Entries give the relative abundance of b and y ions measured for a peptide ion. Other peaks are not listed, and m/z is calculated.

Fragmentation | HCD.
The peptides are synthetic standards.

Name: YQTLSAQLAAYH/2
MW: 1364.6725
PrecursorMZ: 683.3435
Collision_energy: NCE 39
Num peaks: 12
156.077 999 y1
292.129 430 b2
319.140 330 y2
390.177 180 y3
393.177 110 b3
461.214 130 y4
574.298 50 y5
702.357 10 y6
773.394 20 y7
860.426 30 y8
973.510 10 y9
1074.558 20 y10

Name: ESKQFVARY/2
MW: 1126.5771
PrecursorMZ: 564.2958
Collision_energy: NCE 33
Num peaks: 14
182.081 240 y1
217.082 20 b2
338.182 50 y2
345.177 20 b3
409.219 270 y3
456.259 190 y7^2
473.235 70 b4
473.759 130 b8^2
499.775 90 y8^2
508.288 370 y4
655.356 999 y5
783.415 949 y6
911.510 100 y7
998.542 20 y8

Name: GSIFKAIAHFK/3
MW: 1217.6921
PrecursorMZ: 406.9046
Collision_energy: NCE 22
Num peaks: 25
145.061 170 b2
147.113 30 y1
216.124 40 y3^2
251.642 60 y4^2
258.145 30 b3
294.181 80 y2
308.184 20 y5^2
343.703 40 y6^2
359.218 200 b7^2
405.213 20 b4
407.750 240 y7^2
431.240 110 y3
463.266 30 b9^2
481.285 999 y8^2
502.277 270 y4
533.308 20 b5
536.801 20 b10^2
537.827 889 y9^2
581.343 50 y10^2
604.345 130 b6
615.361 80 y5
686.398 210 y6
717.429 30 b7
788.466 20 b8
814.493 50 y7